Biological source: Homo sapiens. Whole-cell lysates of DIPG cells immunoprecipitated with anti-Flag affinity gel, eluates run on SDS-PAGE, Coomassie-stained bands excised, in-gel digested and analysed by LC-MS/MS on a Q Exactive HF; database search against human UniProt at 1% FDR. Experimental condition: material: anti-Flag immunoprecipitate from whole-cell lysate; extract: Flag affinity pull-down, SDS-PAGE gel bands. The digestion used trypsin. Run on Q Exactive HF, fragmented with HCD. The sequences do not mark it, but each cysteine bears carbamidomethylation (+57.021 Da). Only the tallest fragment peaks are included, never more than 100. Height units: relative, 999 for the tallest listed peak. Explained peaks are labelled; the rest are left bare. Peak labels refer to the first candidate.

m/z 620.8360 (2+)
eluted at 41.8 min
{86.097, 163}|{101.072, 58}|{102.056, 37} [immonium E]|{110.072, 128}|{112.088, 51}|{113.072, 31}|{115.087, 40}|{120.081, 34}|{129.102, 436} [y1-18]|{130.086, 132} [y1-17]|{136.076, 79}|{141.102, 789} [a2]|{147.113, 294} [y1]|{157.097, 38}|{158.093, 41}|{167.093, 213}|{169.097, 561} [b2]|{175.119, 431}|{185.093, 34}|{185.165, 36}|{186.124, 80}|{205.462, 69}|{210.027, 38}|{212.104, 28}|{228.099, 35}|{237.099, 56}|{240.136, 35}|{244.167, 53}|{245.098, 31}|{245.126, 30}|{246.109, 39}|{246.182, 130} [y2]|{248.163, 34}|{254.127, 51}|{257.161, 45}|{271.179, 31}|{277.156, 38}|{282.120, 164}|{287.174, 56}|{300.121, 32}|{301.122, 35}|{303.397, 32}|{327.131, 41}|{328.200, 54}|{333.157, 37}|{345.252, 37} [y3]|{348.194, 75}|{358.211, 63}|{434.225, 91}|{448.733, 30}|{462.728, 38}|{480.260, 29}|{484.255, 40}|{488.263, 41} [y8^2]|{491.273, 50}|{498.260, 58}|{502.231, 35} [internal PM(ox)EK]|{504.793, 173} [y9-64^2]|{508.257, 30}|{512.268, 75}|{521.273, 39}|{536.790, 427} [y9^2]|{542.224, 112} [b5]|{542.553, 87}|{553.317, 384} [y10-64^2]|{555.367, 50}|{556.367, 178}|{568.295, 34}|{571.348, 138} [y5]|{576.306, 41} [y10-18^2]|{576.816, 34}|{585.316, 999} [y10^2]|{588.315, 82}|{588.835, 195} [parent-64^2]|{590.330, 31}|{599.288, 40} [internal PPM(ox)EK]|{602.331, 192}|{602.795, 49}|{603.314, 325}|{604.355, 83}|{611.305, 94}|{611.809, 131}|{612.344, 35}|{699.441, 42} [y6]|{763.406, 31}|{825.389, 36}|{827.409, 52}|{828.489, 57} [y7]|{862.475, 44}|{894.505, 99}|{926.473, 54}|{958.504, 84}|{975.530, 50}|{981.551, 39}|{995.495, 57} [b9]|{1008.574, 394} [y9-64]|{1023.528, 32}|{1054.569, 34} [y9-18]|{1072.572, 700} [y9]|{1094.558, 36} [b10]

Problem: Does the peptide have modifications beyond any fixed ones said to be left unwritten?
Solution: Yes. On the peptide: oxidation on M4.

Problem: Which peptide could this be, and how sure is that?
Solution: APPM(ox)EKPEVVK
Confidence in the match: confident, 99%
Close rivals: none in contention

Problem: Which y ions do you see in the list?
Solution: y1, y2, y3, y5, y6, y7, y8, y9 and y10.